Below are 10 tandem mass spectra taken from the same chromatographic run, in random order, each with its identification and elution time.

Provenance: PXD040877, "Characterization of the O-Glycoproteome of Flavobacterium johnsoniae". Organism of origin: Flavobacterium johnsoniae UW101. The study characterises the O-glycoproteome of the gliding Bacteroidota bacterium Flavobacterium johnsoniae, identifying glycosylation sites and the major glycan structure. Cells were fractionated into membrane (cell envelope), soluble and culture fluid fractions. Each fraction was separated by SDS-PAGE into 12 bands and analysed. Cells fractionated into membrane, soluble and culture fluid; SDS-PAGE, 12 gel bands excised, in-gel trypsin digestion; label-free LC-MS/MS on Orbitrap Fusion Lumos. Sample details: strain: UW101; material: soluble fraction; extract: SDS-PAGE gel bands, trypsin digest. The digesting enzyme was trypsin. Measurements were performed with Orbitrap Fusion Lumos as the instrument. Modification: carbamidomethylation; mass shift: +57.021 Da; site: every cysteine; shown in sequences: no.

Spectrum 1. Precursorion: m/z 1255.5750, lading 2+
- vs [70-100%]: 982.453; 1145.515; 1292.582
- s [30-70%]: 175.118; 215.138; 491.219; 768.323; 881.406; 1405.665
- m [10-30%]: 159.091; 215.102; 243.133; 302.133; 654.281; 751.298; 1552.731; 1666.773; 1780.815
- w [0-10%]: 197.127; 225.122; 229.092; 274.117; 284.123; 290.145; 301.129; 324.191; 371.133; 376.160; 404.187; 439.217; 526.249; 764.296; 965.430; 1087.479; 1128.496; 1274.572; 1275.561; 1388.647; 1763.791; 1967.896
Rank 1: EIVDSWNNFLFYTLNYSNDR (confidence 99%)
Annotated peaks: imm. W (159.091), y1 (175.118), int VD (215.102), a2 (215.138), b2-H2O (225.122), int NN (229.092), b2 (243.133), int SW (274.117), int VDS-H2O (284.123), y2 (290.145), int WN (301.129), int VDS (302.133), b3-H2O (324.191), int NNF (376.160), y3 (404.187), b4-H2O (439.217), y4 (491.219), b5-H2O (526.249), y5 (654.281), y6-NH3 (751.298), y6 (768.323), y7 (881.406), y8-NH3 (965.430), y8 (982.453), b9-H2O (1087.479), y9-NH3 (1128.496), y9 (1145.515), y10-H2O (1274.572), y10-NH3 (1275.561), y10 (1292.582), y11-NH3 (1388.647), y11 (1405.665), y12 (1552.731), y13 (1666.773), y14-NH3 (1763.791), y14 (1780.815)
Elution time: 50.3 minutes

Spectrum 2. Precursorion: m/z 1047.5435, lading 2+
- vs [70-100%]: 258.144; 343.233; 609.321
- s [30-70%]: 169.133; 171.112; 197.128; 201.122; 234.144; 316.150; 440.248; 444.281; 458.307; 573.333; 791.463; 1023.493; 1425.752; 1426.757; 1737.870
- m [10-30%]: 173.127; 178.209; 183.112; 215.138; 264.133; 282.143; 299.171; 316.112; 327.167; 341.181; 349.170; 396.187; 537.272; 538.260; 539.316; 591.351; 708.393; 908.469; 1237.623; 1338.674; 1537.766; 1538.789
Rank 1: SGIVTVGAATTLDEAVFLDSK (confidence 99%)
Annotated peaks: y2 (234.144), b3 (258.144), int VGAA (299.171), int DEA (316.112), int LDS (316.150), y3 (349.170), b5-H2O (440.248), b6-H2O (539.316), y5 (609.321), y6 (708.393), y8 (908.469), y9 (1023.493), y11 (1237.623), y12 (1338.674), y15 (1537.766), y17 (1737.870)
Elution time: 42.8 minutes

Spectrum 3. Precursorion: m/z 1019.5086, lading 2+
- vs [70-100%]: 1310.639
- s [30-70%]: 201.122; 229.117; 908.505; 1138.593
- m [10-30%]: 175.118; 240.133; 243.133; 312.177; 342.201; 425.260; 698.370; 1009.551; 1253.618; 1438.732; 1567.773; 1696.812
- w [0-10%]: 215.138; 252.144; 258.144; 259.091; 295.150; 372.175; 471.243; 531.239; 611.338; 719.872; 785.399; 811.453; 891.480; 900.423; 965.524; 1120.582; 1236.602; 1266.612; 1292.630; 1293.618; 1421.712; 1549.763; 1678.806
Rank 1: DLIEEKGDETPISWLHR (confidence 99%)
Annotated peaks: y1 (175.118), a2 (201.122), int IE-CO (215.138), b2 (229.117), int EK-H2O (240.133), int IE (243.133), int EK (258.144), int EE (259.091), y2-NH3 (295.150), y2 (312.177), b3 (342.201), int IEE (372.175), y3 (425.260), b4 (471.243), y4 (611.338), y5 (698.370), y12^2 (719.872), b7 (785.399), y6 (811.453), y7-NH3 (891.480), b8 (900.423), y7 (908.505), y8 (1009.551), y9-H2O (1120.582), y9 (1138.593), y10-NH3 (1236.602), y10 (1253.618), y11-H2O (1292.630), y11-NH3 (1293.618), y11 (1310.639), y12-NH3 (1421.712), y12 (1438.732), y13-H2O (1549.763), y13 (1567.773), y14-H2O (1678.806), y14 (1696.812)
Elution time: 35.6 minutes

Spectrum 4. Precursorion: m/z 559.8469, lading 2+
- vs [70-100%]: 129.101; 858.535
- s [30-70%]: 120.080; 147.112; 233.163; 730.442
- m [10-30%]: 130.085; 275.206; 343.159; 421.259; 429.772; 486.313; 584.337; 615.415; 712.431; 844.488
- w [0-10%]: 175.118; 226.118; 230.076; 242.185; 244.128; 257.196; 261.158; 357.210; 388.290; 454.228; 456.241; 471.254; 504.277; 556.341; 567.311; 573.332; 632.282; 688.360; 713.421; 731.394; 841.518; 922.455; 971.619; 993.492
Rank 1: FLKDNLIKK (confidence 99%)
Annotated peaks: imm. F (120.080), y1-H2O (129.101), y1-NH3 (130.085), y1 (147.112), int DN (230.076), a2 (233.163), int LK (242.185), b4-NH3^2 (244.128), y2-H2O (257.196), b2 (261.158), y2 (275.206), int DNL (343.159), y6-NH3^2 (357.210), y3 (388.290), y7-NH3^2 (421.259), y7^2 (429.772), int DNLI (456.241), int LKDN (471.254), y8^2 (486.313), b4 (504.277), y5 (615.415), y6-H2O (712.431), y6-NH3 (713.421), y6 (730.442), b7 (844.488), y7 (858.535), y8 (971.619)
Elution time: 23.1 minutes

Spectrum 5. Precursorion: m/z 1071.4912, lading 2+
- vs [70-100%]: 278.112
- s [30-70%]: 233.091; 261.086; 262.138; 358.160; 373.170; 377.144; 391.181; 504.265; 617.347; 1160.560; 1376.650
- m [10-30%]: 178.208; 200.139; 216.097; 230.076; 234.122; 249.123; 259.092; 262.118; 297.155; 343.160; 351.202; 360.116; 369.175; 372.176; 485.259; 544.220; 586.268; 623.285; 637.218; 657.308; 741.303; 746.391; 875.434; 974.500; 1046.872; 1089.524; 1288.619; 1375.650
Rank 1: YNFDNLSQADVEELIEDK (confidence 99%)
Annotated peaks: int SQ (216.097), int DN (230.076), int NF-CO (234.122), int EE (259.092), b2-NH3 (261.086), int NF (262.118), y2 (262.138), b2 (278.112), int DNL (343.160), int VEE (358.160), int EEL (372.176), y3-H2O (373.170), int NFD (377.144), y3 (391.181), int EELI (485.259), y4 (504.265), y5 (617.347), b5-NH3 (637.218), y6 (746.391), y7 (875.434), y8 (974.500), y9 (1089.524), y10 (1160.560), y11 (1288.619), y12 (1375.650), y12 13C (1376.650)
Elution time: 42.8 minutes

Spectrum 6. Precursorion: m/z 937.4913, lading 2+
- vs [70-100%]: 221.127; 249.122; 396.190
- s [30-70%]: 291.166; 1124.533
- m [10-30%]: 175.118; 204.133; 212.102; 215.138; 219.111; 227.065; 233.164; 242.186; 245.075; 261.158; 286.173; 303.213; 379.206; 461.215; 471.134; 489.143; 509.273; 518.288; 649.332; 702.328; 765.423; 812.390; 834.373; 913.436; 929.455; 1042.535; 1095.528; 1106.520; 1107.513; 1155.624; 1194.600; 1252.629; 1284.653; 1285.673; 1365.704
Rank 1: TFFLLKPNTYMNLSGK (confidence 99%)
Annotated peaks: y2 (204.133), int PN (212.102), a2 (221.127), int FL-CO (233.164), int LK (242.186), b2 (249.122), int FL (261.158), y3 (291.166), b3 (396.190), b4 (509.273), y5 (518.288), y6 (649.332), y7 (812.390), y8 (913.436), y10-H2O (1106.520), y10-NH3 (1107.513), y10 (1124.533), y11 (1252.629), y12 (1365.704)
Elution time: 37.8 minutes

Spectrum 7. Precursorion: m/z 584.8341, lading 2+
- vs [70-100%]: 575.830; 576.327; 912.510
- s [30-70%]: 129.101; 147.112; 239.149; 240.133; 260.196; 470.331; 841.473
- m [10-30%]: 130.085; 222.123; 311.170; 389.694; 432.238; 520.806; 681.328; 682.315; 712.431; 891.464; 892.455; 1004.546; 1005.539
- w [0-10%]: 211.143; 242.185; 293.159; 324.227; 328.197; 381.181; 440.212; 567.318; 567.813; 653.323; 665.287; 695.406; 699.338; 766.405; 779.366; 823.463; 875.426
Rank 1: QKAEQNPLLK (confidence 99%)
Annotated peaks: y1-H2O (129.101), y1-NH3 (130.085), y1 (147.112), int PL (211.143), b2-H2O (239.149), b2-NH3 (240.133), y2-H2O (242.185), y2 (260.196), b3-NH3 (311.170), int PLL (324.227), b3 (328.197), b7-H2O^2 (389.694), b4-NH3 (440.212), y4 (470.331), y9^2 (520.806), precursor-H2O^2 (575.830), precursor-NH3^2 (576.327), b6-H2O (681.328), b6-NH3 (682.315), y6-NH3 (695.406), b6 (699.338), y6 (712.431), b7-NH3 (779.366), y7-H2O (823.463), y7 (841.473), b8-H2O (891.464), b8-NH3 (892.455), y8 (912.510), b9-H2O (1004.546), b9-NH3 (1005.539)
Elution time: 21.8 minutes

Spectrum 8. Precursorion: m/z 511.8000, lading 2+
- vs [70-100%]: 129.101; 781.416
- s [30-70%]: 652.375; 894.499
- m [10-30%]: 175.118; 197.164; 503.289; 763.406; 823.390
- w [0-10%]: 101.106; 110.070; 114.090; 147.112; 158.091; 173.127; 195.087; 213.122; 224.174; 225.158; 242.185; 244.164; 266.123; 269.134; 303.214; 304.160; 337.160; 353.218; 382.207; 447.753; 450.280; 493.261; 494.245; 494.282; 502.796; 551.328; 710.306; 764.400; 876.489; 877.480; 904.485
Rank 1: KIETTFKR (confidence 99%)
Annotated peaks: a1 (101.106), y1-NH3 (158.091), y1 (175.118), b2-H2O (224.174), b2-NH3 (225.158), b2 (242.185), y2 (303.214), b3-H2O (353.218), y6-H2O^2 (382.207), y7^2 (447.753), y3 (450.280), precursor-H2O^2 (502.796), precursor-NH3^2 (503.289), y4 (551.328), y5 (652.375), y6-H2O (763.406), y6 (781.416), y7-H2O (876.489), y7-NH3 (877.480), y7 (894.499)
Elution time: 19.5 minutes

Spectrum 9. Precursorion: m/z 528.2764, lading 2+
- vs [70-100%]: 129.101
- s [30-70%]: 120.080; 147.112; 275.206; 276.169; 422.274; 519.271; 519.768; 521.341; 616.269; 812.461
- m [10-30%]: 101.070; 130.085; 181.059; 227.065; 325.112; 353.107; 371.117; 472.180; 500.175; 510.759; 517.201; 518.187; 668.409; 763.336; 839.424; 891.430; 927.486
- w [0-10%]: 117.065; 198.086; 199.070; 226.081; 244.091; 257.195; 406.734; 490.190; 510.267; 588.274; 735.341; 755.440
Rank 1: QDGSFVFKK (confidence 99%)
Annotated peaks: a1 (101.070), imm. F (120.080), y1-H2O (129.101), y1-NH3 (130.085), y1 (147.112), b2-H2O (226.081), b2-NH3 (227.065), b2 (244.091), y2-H2O (257.195), y2 (275.206), int FK (276.169), b4-NH3 (371.117), y7^2 (406.734), y3 (422.274), b5-H2O (517.201), b5-NH3 (518.187), precursor-H2O^2 (519.271), precursor-NH3^2 (519.768), y4 (521.341), b6-H2O (616.269), y5 (668.409), y6 (755.440), b7-H2O (763.336), y7 (812.461), b8-H2O (891.430), y8 (927.486)
Elution time: 24.0 minutes

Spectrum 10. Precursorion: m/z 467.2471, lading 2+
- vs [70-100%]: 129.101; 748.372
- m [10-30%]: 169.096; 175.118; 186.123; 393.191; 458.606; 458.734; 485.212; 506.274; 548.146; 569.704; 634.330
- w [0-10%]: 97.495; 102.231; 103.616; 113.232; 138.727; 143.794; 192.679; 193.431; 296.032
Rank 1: GKNQLSMR (confidence 99%)
Annotated peaks: b2-NH3 (169.096), y1 (175.118), b2 (186.123), y3 (393.191), precursor-NH3^2 (458.734), y4 (506.274), y5 (634.330), y6 (748.372)
Elution time: 18.6 minutes